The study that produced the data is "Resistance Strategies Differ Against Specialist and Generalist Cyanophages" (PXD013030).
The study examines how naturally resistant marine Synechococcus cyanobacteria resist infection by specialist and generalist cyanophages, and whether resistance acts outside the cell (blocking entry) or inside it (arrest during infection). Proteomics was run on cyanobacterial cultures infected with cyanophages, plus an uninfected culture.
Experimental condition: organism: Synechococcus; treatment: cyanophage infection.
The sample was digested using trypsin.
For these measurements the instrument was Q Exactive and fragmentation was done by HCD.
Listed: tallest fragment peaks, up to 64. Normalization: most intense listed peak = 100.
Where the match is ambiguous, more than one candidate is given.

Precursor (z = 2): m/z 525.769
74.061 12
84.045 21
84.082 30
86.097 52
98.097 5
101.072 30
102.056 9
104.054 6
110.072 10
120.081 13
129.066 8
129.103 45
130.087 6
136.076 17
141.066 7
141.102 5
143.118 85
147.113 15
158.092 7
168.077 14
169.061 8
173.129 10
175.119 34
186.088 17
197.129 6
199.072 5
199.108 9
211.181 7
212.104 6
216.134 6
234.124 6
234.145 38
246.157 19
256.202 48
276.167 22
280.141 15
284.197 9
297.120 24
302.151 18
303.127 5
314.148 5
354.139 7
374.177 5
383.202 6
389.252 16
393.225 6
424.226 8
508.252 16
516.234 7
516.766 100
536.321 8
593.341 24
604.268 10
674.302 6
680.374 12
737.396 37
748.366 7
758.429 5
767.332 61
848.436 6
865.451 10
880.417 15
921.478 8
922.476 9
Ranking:
1. QGQGSGFITR [0.99]
Calculated mass: 1049.5254 Da | Matched intensity: 45% | Residues whose order the peaks leave open: none
What each peak is: 175.119 = y1 +R; 276.167 = y2 +T; 389.252 = y3 +I; 536.321 = y4 +F; 593.341 = y5 +G; 680.374 = y6 +S; 737.396 = y7 +G; 865.451 = y8 +Q; 922.476 = y9 +G; 186.088 = b2 +QG; 314.148 = b3 +Q; 848.436 = y8-NH3; 424.226 = y8-H2O²⁺; 168.077 = b2-H2O; 169.061 = b2-NH3; 297.120 = b3-NH3; 354.139 = b4-NH3; 101.072 = a1; 158.092 = a2; 516.766 = prec-H2O²⁺; 74.061 = imm(T); 84.045 = imm(Q-NH3); 86.097 = imm(L/I); 120.081 = imm(F)